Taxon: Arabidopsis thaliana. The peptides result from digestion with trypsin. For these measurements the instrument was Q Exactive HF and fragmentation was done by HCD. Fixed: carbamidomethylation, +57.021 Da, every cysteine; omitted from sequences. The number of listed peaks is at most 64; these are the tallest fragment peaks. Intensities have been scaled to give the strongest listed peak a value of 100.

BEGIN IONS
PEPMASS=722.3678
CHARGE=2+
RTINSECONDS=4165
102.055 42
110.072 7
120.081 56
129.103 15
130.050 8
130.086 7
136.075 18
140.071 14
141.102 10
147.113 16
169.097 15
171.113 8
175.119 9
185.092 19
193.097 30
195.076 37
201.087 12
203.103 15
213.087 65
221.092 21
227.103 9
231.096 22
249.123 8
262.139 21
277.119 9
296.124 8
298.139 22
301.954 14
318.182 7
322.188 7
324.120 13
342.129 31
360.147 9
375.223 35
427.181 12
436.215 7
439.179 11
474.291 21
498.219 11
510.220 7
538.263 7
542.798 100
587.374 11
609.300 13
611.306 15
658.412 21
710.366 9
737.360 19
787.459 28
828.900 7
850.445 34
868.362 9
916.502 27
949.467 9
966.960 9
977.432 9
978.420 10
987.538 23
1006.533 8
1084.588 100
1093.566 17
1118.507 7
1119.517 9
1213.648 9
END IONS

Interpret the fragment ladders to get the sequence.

Precursor m/z = 722.3678, charge = 2+, neutral mass = 1442.721 Da.

Reading the y ions from the C-terminus, with water plus a proton (19.018) as the start:
y1 147.113: +128.095 = K
y2 262.139: +115.026 = D
y3 375.223: +113.084 = L/I
y4 474.291: +99.068 = V
y5 587.374: +113.083 = L/I
y6 658.412: +71.038 = A
y7 787.459: +129.047 = E
y8 916.502: +129.043 = E
y9 987.538: +71.036 = A
y10 1084.588: +97.050 = P
y11 1213.648: +129.060 = E
MH+ minus the last y ion: 230.08 = maybe E + T; order not shown

Putting the steps together: [230.08]EPAEEALVLDK. This is not a full sequence. Any L could be I.

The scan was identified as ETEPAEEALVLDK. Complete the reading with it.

Gap 230.08 -> ET (230.090)
Whole peptide: calculated 1442.714 Da, measured 1442.721.

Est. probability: 0.99
Peak annotations: 147.113: y1; 262.139: y2; 375.223: y3; 474.291: y4; 587.374: y5; 658.412: y6; 787.459: y7; 916.502: y8; 987.538: y9; 1084.588: y10; 542.798: y10²⁺; 1213.648: y11; 231.096: b2; 129.103: y1-H2O; 130.086: y1-NH3; 213.087: b2-H2O; 342.129: b3-H2O; 439.179: b4-H2O; 510.220: b5-H2O; 102.055: a1; 203.103: a2; 141.102: PA-CO internal; 169.097: PA internal; 201.087: AE internal; 227.103: EP internal; 298.139: EPA internal; 427.181: EPAE internal; 498.219: PAEEA internal; 611.306: PAEEAL internal